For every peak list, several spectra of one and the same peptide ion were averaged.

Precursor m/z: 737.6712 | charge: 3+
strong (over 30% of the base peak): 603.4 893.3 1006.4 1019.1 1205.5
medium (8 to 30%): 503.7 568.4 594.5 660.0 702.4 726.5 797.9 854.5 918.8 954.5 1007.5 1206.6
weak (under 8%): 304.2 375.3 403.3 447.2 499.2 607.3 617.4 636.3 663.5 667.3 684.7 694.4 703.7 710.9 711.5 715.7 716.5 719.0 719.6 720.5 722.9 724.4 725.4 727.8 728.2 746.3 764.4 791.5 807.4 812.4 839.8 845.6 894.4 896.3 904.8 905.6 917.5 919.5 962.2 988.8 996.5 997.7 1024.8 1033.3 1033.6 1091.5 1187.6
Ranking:
- HGASDDYFIPSQEFLEAER [99%]
PTMs: none; Formula: C98H139N25O34; Share of listed intensity explained: 69%; Backbone bonds with an ion: 8 of 18; Protein match: SPARC-like protein 1 (Sparcl1, P24054); Residues: 330-348; Stretches of unproven order: H1-F8, P10-E13
Peak labels: 304.2 = y2, 375.3 = y3, 617.4 = y5, 764.4 = y6, 1205.5 = y10, 603.4 = y10^2, 893.3 = b8, 1006.4 = b9, 503.7 = b9^2, 797.9 = b14^2, 854.5 = b15^2, 918.8 = b16^2, 954.5 = b17^2, 1019.1 = b18^2, 1091.5 = y9-17, 594.5 = y10-18^2, 728.2 = b7-18, 660.0 = y11^2 or b12^2, 894.4 = b8+i, 1007.5 = b9+i, 1206.6 = y10+i

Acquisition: The biological source of the sample is Rattus norvegicus. Fragmentation by CID. Fragment m/z values are accurate only to about 0.5.